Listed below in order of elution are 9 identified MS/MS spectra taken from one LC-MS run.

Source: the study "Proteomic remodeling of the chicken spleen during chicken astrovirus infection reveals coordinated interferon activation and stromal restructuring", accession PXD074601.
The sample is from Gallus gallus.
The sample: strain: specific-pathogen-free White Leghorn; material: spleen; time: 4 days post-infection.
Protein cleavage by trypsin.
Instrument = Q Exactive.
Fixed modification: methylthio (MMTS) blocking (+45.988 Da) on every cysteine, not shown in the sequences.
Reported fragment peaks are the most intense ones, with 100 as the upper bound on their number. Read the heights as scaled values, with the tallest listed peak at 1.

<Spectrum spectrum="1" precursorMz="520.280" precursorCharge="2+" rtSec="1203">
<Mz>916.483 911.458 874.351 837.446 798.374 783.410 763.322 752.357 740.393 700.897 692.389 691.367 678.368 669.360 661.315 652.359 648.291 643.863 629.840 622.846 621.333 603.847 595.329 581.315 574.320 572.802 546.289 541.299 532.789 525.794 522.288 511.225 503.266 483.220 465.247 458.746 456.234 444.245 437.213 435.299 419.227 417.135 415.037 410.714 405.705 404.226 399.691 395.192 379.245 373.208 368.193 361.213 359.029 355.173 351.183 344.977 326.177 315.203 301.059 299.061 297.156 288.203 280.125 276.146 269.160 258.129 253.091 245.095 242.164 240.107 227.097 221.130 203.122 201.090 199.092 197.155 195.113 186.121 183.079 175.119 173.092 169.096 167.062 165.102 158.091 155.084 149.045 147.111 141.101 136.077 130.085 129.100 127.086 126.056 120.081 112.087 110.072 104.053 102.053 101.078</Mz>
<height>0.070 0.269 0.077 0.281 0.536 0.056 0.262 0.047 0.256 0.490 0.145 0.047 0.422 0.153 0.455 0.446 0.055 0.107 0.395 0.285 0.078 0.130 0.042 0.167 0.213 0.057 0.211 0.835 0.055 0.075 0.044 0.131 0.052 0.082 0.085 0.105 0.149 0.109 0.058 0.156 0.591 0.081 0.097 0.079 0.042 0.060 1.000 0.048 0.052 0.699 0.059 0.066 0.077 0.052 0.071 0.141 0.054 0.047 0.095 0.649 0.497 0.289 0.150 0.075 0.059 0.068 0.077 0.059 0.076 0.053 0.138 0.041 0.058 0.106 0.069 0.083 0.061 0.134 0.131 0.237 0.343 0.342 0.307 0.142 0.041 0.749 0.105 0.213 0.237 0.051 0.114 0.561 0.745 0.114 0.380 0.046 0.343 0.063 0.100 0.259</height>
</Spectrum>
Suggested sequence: KLHDEEIR
Match confidence: 0.99
Other candidates: none found
Molecular formula: C44H74N14O15
Cleavages seen: 6 of 7
Observed mass: 1038.545 Da
Identified fragments:
- y6²⁺, 399.691
- y6, 798.374
- y5, 661.315
- immonium H, 110.072
- y2, 288.203
- y7, 911.458
- y1, 175.119
- y4, 546.289
- y7²⁺, 456.234
- b3, 379.245
- b6, 752.357
- immonium R-NH3, 112.087
- y1-NH3, 158.091

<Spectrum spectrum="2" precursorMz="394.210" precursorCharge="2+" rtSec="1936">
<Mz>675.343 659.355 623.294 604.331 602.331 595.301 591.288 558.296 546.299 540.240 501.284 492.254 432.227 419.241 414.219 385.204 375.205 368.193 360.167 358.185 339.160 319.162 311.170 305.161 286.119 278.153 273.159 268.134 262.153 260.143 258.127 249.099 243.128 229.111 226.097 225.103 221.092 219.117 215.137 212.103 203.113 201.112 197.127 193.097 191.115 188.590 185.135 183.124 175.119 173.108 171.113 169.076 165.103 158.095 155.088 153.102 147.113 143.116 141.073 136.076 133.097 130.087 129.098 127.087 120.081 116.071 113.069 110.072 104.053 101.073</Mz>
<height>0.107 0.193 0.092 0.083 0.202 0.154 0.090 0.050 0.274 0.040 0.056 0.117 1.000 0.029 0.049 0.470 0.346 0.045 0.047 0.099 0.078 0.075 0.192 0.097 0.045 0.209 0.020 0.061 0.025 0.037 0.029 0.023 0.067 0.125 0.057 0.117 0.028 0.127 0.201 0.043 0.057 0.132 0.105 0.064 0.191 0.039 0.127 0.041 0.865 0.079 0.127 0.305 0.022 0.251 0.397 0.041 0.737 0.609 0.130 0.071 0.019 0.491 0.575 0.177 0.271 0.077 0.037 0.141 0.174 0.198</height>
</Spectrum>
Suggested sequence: QGGLGPMK
Match confidence: 0.99
Other candidates: none found
Molecular formula: C33H58N10O10S
Cleavages seen: 7 of 7
Observed mass: 786.405 Da
Identified fragments:
- y4, 432.227
- y1, 147.113
- y1-NH3, 130.087
- precursor-H2O²⁺, 385.204
- y3, 375.205
- a2, 158.095
- y2, 278.153
- y6, 602.331
- y7, 659.355
- immonium M, 104.053
- b6-H2O, 492.254
- b7-H2O, 623.294
- y4-H2O, 414.219
- int. GPM, 286.119
- y2-H2O, 260.143
- y5²⁺, 273.159

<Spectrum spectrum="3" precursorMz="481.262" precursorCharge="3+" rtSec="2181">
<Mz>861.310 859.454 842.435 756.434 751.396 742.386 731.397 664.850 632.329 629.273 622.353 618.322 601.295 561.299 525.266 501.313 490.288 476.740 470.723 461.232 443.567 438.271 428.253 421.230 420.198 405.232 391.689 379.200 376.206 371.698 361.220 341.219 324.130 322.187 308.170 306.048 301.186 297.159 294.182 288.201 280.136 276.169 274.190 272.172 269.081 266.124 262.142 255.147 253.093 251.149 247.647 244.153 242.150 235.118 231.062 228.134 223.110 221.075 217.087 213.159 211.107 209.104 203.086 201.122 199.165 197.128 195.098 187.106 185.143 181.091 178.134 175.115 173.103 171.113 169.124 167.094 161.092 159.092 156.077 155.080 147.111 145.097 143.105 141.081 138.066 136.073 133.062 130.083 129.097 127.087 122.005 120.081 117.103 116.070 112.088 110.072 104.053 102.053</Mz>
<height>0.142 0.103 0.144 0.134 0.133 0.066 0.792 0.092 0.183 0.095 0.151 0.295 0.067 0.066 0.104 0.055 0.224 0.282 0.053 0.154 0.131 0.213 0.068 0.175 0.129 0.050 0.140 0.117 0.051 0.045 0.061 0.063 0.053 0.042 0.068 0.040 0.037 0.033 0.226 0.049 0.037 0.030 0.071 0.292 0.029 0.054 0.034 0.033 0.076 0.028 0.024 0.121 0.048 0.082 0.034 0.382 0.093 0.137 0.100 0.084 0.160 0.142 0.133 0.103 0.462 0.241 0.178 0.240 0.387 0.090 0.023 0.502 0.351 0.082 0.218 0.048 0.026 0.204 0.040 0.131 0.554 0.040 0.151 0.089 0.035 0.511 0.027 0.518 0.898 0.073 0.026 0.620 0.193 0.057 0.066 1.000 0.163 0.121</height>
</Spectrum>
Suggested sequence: IGHALHAHDPVFK
Match confidence: 0.99
Other candidates: none found
Molecular formula: C67H100N20O16
Cleavages seen: 8 of 12
Observed mass: 1440.764 Da
Identified fragments:
- immonium H, 110.072
- immonium F, 120.081
- y1, 147.111
- b9²⁺, 476.740
- y3²⁺, 197.128
- y2, 294.182
- y12³⁺, 443.567
- b10²⁺, 525.266
- y12²⁺, 664.850
- b2, 171.113
- b3, 308.170
- y6, 742.386
- int. GHA, 266.124
- int. AHD, 324.130
- y6²⁺, 371.698
- int. HAL, 322.187
- y2-H2O, 276.169

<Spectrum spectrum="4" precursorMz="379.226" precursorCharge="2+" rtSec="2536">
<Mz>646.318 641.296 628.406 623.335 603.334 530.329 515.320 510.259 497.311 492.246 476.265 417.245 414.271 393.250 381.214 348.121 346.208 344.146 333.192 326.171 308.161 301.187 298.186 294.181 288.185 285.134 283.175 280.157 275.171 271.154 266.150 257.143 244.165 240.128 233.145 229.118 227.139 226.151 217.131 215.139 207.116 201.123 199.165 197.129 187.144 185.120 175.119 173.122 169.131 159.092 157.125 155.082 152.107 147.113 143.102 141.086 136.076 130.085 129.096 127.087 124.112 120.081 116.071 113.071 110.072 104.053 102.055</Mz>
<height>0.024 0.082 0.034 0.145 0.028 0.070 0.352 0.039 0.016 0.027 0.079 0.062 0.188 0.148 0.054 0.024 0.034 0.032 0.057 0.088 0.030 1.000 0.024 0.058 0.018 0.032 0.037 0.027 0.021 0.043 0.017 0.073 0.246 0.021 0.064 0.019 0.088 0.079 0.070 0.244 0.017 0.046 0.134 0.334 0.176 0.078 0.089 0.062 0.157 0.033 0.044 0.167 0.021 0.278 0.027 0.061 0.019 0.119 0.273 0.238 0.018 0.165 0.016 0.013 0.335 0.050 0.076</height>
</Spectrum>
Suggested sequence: ELTIGPK
Match confidence: 0.95
Other candidates: none found
Molecular formula: C34H60N8O11
Cleavages seen: 6 of 6
Observed mass: 756.437 Da
Identified fragments:
- y3, 301.187
- y5, 515.320
- y1, 147.113
- y2, 244.165
- a2, 215.139
- y4, 414.271
- y1-NH3, 130.085
- b3-H2O, 326.171
- y2-NH3, 227.139
- a1, 102.055
- y3-H2O, 283.175
- y6, 628.406
- y5-H2O, 497.311

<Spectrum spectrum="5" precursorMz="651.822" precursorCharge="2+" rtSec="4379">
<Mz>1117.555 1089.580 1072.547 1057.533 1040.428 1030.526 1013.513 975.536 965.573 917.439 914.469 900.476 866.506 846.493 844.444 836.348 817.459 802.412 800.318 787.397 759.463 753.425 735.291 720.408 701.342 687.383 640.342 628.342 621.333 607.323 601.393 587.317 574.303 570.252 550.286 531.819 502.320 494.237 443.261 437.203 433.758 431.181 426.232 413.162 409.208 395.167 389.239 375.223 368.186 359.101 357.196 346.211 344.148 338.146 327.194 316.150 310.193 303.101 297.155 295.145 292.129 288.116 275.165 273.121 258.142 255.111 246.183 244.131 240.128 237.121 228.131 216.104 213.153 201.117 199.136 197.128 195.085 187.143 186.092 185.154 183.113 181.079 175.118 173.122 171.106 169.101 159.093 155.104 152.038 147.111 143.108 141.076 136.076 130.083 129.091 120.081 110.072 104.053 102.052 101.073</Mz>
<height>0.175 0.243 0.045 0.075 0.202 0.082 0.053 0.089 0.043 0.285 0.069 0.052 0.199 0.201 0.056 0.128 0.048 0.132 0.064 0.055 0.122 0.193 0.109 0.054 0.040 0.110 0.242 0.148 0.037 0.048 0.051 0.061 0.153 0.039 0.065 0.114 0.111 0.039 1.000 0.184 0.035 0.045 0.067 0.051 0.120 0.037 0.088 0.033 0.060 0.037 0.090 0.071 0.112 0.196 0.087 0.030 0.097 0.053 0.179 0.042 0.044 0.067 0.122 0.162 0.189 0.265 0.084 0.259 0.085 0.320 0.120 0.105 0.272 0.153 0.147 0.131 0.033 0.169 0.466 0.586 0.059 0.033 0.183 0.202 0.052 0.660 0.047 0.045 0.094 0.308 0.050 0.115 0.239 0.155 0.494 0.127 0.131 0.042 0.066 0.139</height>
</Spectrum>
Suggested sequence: GQSIDDLMPAQK
Match confidence: 0.99
Other candidates: none found
Molecular formula: C54H91N15O20S
Cleavages seen: 9 of 11
Observed mass: 1301.629 Da
Identified fragments:
- y4, 443.261
- y1, 147.111
- y8, 917.439
- b3-H2O, 255.111
- y2-NH3, 258.142
- int. PAQ, 297.155
- y10, 1117.555
- b3, 273.121
- y5, 574.303
- y7, 802.412
- int. IDD, 344.148
- y6, 687.383
- y9, 1030.526
- y3, 346.211
- y4-NH3, 426.232
- y10-H2O²⁺, 550.286
- b4-H2O, 368.186
- y9-NH3, 1013.513
- immonium M, 104.053
- int. SID, 316.150

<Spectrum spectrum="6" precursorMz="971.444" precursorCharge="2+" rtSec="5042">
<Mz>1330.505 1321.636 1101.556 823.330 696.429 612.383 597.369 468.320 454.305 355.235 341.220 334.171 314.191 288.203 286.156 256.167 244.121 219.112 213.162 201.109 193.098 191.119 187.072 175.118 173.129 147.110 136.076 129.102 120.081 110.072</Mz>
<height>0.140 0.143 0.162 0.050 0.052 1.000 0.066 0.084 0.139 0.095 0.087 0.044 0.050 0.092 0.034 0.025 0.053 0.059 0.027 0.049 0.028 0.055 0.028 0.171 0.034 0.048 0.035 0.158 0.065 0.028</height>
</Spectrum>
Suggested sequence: FATDGEGYKPCDPQVIR
Match confidence: 0.90
Other candidates: none found
Molecular formula: C84H128N22O27S2
Cleavages seen: 6 of 16
Observed mass: 1940.873 Da
Identified fragments:
- y5, 612.383
- y1, 175.118
- y9, 1101.556
- y11, 1321.636
- b12, 1330.505
- y2, 288.203
- int. QVI, 341.220
- immonium F, 120.081
- b2, 219.112
- a2, 191.119
- b8-H2O, 823.330
- immonium Y, 136.076
- int. GE, 187.072
- int. VI, 213.162

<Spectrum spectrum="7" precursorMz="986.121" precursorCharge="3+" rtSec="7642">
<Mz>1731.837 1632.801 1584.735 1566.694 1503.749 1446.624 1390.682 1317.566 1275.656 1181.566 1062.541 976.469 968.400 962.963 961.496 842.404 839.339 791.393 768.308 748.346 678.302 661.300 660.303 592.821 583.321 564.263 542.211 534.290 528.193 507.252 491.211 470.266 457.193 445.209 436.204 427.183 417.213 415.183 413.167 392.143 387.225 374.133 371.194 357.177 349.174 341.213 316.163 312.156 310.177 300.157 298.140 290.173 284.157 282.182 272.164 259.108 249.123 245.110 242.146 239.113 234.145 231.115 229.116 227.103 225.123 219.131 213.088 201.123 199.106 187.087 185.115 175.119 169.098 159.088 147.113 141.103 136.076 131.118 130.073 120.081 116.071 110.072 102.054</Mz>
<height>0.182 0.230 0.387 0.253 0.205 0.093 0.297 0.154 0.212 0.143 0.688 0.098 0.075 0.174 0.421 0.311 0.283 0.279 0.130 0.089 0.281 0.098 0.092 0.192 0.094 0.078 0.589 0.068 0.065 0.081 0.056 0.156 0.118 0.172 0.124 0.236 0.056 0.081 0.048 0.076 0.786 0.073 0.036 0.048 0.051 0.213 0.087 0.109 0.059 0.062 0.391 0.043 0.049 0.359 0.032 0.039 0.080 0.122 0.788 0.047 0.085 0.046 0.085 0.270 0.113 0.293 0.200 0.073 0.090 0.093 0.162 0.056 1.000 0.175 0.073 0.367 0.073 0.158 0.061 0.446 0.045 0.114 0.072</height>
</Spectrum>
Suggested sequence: EFDVIHTPNQSSASAPDVDDPEAFPALS
Match confidence: 0.90
Other candidates: none found
Molecular formula: C129H190N32O48
Cleavages seen: 10 of 27
Observed mass: 2955.341 Da
Identified fragments:
- y4, 387.225
- int. PDVDD, 542.211
- immonium F, 120.081
- int. PEA, 298.140
- b15, 1584.735
- int. PAL, 282.182
- b7, 842.404
- y2, 219.131
- b12²⁺, 678.302
- b15-H2O, 1566.694
- int. PDVD, 427.183
- int. PEAF, 445.209
- b10, 1181.566
- immonium H, 110.072
- int. PDV, 312.156
- b14-H2O²⁺, 748.346
- int. AFP, 316.163
- a2, 249.123
- b3, 392.143
- y2-H2O, 201.123
- b3-H2O, 374.133
- a1, 102.054
- y5, 534.290
- b4, 491.211
- int. DPEA, 413.167
- y3, 290.173
- b2-H2O, 259.108
- y3-H2O, 272.164
Probably co-isolated: LQVELDNVTGLLNQSDSK, charge 2, m/z 987.01; its peaks: y1 147.113, y2 234.145, y3 349.174, y4 436.204, y5 564.263, y9 961.496, y10 1062.541, y12 1275.656, y13 1390.682, y15 1632.801

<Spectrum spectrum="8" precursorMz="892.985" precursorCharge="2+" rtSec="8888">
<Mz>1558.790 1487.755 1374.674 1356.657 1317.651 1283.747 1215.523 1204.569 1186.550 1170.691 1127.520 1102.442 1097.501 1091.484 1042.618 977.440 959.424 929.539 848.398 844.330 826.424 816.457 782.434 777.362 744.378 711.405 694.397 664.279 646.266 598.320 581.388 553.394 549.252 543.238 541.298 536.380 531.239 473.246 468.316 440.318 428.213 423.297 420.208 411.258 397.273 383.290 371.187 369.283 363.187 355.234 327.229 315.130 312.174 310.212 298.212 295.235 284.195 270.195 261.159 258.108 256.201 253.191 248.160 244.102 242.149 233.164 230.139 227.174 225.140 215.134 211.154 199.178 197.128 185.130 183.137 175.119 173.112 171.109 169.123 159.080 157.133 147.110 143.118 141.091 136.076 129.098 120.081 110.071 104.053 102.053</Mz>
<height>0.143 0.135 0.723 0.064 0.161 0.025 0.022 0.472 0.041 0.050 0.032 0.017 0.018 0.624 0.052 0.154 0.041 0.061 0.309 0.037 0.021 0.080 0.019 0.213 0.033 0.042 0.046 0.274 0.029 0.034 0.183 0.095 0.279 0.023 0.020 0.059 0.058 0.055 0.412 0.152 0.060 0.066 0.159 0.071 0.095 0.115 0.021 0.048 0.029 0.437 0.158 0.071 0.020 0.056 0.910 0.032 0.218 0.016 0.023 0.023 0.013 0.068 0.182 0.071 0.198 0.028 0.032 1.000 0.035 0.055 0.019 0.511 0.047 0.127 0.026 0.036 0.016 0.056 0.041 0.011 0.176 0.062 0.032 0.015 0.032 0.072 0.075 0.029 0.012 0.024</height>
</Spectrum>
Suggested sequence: ILAIGLINEALDEGDTK
Match confidence: 0.99
Other candidates: none found
Molecular formula: C78H133N19O28
Cleavages seen: 15 of 16
Observed mass: 1783.955 Da
Identified fragments:
- b2, 227.174
- b3, 298.212
- y13, 1374.674
- y10, 1091.484
- a2, 199.178
- y11, 1204.569
- int. LAIG, 355.234
- b5, 468.316
- y8, 848.398
- y5, 549.252
- y6, 664.279
- int. IGL, 284.195
- y7, 777.362
- int. AIG, 242.149
- y2, 248.160
- int. LA-CO, 157.133
- y12, 1317.651
- y4, 420.208
- y9, 977.440
- y15, 1558.790
- y14, 1487.755
- int. LA, 185.130
- int. NEA, 315.130
- y13-H2O, 1356.657
- y1, 147.110
- int. INEA, 428.213
- y5-H2O, 531.239
- y11-H2O, 1186.550
- y9-H2O, 959.424
- y14²⁺, 744.378
- y6-H2O, 646.266
- y3, 363.187

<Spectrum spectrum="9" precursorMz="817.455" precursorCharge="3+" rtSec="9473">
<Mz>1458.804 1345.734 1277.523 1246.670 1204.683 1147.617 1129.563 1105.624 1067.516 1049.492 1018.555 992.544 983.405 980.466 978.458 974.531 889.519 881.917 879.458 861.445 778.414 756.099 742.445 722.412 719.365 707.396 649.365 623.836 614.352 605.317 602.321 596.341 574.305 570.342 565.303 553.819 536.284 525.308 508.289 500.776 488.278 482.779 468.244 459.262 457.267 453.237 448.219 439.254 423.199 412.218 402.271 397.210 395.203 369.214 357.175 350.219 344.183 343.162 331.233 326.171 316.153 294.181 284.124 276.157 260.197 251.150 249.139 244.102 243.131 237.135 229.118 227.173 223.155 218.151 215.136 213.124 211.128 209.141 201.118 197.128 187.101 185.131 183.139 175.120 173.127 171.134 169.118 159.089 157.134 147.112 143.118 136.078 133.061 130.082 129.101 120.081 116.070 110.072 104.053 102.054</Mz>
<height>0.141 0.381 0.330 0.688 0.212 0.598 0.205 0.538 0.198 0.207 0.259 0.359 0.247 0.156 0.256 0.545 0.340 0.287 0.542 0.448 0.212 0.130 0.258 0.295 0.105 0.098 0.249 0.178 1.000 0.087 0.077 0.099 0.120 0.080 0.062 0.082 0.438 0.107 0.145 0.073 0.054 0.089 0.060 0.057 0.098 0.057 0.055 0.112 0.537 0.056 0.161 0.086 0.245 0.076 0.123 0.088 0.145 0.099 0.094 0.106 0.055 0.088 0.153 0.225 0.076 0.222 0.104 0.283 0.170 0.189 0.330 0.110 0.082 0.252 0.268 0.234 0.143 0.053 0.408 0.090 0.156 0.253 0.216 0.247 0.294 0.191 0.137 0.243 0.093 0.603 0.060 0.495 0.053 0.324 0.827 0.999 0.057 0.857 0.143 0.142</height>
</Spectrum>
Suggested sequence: ADVHLLETILVVEEFKPDALAK
Match confidence: 0.99
Other candidates: none found
Molecular formula: C113H184N26O34
Cleavages seen: 18 of 21
Observed mass: 2449.343 Da
Identified fragments:
- y6, 614.352
- immonium F, 120.081
- immonium H, 110.072
- y1-H2O, 129.101
- y11, 1246.670
- y1, 147.112
- y10, 1147.617
- b9-H2O, 974.531
- b8, 879.458
- b10, 1105.624
- b4, 423.199
- b8-H2O, 861.445
- b5, 536.284
- y12, 1345.734
- b9, 992.544
- y8, 889.519
- int. VE, 229.118
- y19³⁺, 722.412
- y9, 1018.555
- y7, 742.445
- y2, 218.151
- b6, 649.365
- a4, 395.203
- int. HL, 251.150
- b11, 1204.683
- b7, 778.414
- int. VH, 237.135
- y11²⁺, 623.836
- y4, 402.271
- int. PDA, 284.124
- int. LET, 344.183
- a5, 508.289
- immonium E, 102.054
- y13, 1458.804
- y10²⁺, 574.305
- int. LET-H2O, 326.171
- y6-H2O, 596.341
- int. LLET, 457.267
- y3, 331.233
- int. VHL, 350.219
- int. PDAL, 397.210
- int. HL-CO, 223.155
- y9-H2O²⁺, 500.776
- y10-H2O²⁺, 565.303
- int. PDALA, 468.244
- int. KPDA, 412.218
- int. VH-CO, 209.141